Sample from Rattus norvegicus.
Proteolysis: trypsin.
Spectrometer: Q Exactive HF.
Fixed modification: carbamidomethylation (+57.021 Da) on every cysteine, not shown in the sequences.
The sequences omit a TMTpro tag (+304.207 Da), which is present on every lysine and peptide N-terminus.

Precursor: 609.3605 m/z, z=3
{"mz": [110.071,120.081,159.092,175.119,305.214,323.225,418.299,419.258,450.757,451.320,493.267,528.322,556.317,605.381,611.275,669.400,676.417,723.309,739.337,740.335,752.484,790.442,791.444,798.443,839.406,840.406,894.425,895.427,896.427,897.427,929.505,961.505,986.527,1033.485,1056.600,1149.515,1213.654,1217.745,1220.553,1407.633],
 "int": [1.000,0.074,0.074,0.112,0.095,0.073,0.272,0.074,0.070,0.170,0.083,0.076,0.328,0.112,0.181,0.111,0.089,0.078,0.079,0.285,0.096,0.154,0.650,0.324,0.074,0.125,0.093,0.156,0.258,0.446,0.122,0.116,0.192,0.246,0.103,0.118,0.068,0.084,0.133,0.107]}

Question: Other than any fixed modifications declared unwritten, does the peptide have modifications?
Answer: Negative.

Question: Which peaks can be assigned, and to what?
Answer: 451.320 -> y1 +K | 752.484 -> y4 +STL | 419.258 -> b1 +N | 556.317 -> b2 +H | 669.400 -> b3 +L | 798.443 -> b4 +E | 961.505 -> b5 +Y | 528.322 -> a2 | 110.071 -> imm. H | 305.214 -> cleaved tag

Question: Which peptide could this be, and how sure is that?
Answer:
- NHLEYLSTLK 99%

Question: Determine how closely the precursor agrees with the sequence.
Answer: theoretical_mz=609.3604; error=+0.1 ppm.

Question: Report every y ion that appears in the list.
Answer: y1 and y4.